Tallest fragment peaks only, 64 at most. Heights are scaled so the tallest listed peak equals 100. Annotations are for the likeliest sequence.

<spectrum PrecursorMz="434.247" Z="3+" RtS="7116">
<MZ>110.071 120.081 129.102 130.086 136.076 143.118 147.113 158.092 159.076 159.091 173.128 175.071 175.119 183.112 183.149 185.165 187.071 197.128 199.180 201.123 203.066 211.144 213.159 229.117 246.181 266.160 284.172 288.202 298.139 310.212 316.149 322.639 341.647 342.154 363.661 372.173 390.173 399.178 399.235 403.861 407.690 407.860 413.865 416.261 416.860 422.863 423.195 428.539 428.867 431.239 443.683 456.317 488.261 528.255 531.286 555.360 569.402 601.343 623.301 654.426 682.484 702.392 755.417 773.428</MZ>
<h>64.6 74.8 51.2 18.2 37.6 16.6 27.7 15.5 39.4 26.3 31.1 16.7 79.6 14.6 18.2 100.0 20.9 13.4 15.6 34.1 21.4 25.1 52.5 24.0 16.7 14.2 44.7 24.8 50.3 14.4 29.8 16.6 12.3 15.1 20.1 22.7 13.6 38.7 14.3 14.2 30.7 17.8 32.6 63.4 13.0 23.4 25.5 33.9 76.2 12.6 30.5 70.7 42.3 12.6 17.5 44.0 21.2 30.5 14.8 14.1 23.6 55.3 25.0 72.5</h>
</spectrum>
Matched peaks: 147.113: y1, 284.172: y2, 431.239: y3, 488.261: y4, 601.343: y5, 702.392: y6, 773.428: y7, 213.159: b2, 129.102: y1-H2O, 130.086: y1-NH3, 266.160: y2-H2O, 755.417: y7-H2O, 185.165: a2, 298.139: internal-LDS-H2O, 316.149: internal-LDS, 342.154: internal-GFH, 110.071: H immonium, 120.081: F immonium
Peptide call: VLDSLATLGFHK (very high, 99%)
Modified residues: none | Chemical formula: C60H97N15O17 | Calculated mass: 1299.7187 Da | Share of listed intensity explained: 39% | Cleavages seen: 8 of 11 | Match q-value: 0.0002 | Observed mass: 1299.719 Da | Residues the ladder does not order: V1-L2, D3-L5

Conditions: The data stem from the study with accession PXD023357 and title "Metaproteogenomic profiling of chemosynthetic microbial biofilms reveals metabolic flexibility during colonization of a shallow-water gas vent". Conditions of this sample: organism: microbial mat metagenome (Epsilon- and Gammaproteobacteria); material: filamentous microbial biofilm; setting: shallow-water marine gas vent, about 3 m depth; extract: total protein, Laemmli buffer and urea, in-gel trypsin digest; method: label-free nanoLC-MS/MS, C18, Q Exactive HF, data-dependent acquisition. enzyme=trypsin.